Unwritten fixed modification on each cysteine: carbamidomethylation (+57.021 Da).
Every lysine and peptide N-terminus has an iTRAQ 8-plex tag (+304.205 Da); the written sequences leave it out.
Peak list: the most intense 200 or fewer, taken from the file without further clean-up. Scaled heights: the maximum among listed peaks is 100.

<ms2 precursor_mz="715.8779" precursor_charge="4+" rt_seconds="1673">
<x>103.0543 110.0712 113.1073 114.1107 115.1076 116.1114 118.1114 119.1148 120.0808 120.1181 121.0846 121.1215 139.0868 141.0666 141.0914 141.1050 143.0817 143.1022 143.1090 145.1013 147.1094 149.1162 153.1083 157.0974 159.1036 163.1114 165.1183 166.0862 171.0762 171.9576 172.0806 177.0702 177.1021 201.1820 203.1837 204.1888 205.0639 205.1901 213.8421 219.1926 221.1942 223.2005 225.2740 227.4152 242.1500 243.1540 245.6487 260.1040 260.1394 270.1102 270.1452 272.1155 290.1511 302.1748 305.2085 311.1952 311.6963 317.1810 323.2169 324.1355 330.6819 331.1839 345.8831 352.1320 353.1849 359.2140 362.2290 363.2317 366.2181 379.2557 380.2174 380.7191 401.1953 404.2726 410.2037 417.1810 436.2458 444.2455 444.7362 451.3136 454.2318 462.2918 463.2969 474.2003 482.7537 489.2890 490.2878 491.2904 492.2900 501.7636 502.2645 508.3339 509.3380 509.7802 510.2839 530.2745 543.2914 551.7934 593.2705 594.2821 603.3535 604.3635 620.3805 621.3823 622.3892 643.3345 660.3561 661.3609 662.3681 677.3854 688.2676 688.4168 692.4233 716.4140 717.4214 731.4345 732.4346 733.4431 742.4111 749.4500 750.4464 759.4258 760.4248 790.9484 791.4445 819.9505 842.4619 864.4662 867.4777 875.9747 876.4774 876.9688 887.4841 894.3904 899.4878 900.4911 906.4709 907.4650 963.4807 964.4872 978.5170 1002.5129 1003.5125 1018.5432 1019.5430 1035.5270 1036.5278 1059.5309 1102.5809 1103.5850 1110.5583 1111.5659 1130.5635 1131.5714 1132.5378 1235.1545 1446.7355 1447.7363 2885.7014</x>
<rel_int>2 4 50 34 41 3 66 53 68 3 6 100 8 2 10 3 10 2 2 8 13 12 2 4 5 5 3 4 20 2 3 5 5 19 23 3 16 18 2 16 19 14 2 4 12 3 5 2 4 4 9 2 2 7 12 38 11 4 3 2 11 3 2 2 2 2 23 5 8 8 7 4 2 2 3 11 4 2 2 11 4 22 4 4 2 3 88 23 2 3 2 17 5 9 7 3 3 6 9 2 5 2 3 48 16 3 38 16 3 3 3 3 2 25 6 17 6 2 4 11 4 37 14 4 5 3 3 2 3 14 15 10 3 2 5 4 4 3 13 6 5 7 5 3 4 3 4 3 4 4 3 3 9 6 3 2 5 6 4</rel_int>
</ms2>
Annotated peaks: 113.1073 is tag reporter, 114.1107 is tag reporter, 115.1076 is tag reporter, 116.1114 is tag reporter, 118.1114 is tag reporter, 119.1148 is tag reporter, 120.1181 is tag reporter, 121.1215 is tag reporter, 143.0817 is int P[Oxidation]G-CO, 157.0974 is int GV, 171.0762 is int P[Oxidation]G, 172.0806 is int P[Oxidation]G isotope, 205.0639 is int M[Oxidation]G, 270.1452 is int P[Oxidation]GV, 305.2085 is intact tag, 311.1952 is y3(2+), 311.6963 is y3(2+) isotope, 352.1320 is int M[Oxidation]GF, 362.2290 is b1, 363.2317 is b1 isotope, 451.3136 is y1, 462.2918 is a2, 463.2969 is a2 isotope, 474.2003 is int P[Oxidation]GVM[Oxidation]G, 490.2878 is b2, 491.2904 is b2 isotope, 492.2900 is b2 2nd isotope, 508.3339 is y2, 509.3380 is y2 isotope, 604.3635 is int KGN, 621.3823 is y3, 622.3892 is y3 isotope, 643.3345 is b4-NH3, 660.3561 is b4, 661.3609 is b4 isotope, 662.3681 is b4 2nd isotope, 692.4233 is y4, 731.4345 is a5, 732.4346 is a5 isotope, 733.4431 is a5 2nd isotope, 742.4111 is b5-NH3, 749.4500 is y5, 750.4464 is y5 isotope, 759.4258 is b5, 760.4248 is b5 isotope, 790.9484 is y10(2+), 791.4445 is y10(2+) isotope, 842.4619 is b6-CH4SO, 864.4662 is y6, 867.4777 is y12-NH3(2+), 875.9747 is y12(2+), 876.4774 is y12(2+) isotope, 887.4841 is int P[Oxidation]GP[Oxidation]KGN, 899.4878 is b7-CH4SO, 900.4911 is b7-CH4SO isotope, 906.4709 is b6, 963.4807 is b7, 964.4872 is b7 isotope, 978.5170 is y7, 1035.5270 is y8, 1110.5583 is b8, 1111.5659 is b8 isotope
Top hit: GQP[Oxidation]GVM[Oxidation]GFP[Oxidation]GP[Oxidation]KGNDGAP[Oxidation]GK
Reliability: 75%
Neutral mass: 2859.482 Da

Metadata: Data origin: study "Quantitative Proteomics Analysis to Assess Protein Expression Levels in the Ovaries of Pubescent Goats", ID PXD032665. Origin (species): Capra hircus. Recorded for this sample: strain: Anhui white goat; material: ovary; itraq mix: prepubertal and pubertal ovaries. The digestion used trypsin. Note that the instrument was Q Exactive HF.